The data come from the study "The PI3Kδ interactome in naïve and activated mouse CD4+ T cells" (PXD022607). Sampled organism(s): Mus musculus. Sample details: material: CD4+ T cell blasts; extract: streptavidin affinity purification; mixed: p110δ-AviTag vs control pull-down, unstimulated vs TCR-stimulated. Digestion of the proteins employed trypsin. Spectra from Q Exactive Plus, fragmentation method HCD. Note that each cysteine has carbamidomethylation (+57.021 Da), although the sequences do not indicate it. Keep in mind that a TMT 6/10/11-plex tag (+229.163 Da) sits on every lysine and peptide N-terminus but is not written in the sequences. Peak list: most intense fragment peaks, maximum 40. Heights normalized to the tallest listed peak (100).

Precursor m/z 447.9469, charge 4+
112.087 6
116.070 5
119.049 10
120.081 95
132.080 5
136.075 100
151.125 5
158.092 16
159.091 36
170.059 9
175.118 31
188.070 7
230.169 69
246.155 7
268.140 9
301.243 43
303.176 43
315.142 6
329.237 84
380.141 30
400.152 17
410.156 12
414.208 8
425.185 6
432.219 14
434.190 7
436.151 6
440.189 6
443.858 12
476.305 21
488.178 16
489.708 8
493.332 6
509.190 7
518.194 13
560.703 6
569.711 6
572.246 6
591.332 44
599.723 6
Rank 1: VFDYSEYWEGAR plus a calcium ion in place of two protons (+37.947 Da), site not determined (prob. 90%)
Fragment annotation: [(136.075, "imm Y"), (120.081, "imm F"), (329.237, "b1"), (230.169, "cleaved tag"), (591.332, "b3"), (301.243, "a1"), (303.176, "y3"), (159.091, "imm W"), (175.118, "y1"), (476.305, "b2"), (158.092, "y1-NH3"), (432.219, "y4"), (518.194, "y8 2+"), (414.208, "y4-H2O"), (246.155, "y2"), (509.190, "y8-H2O 2+"), (112.087, "imm R-NH3"), (599.723, "y9 2+")]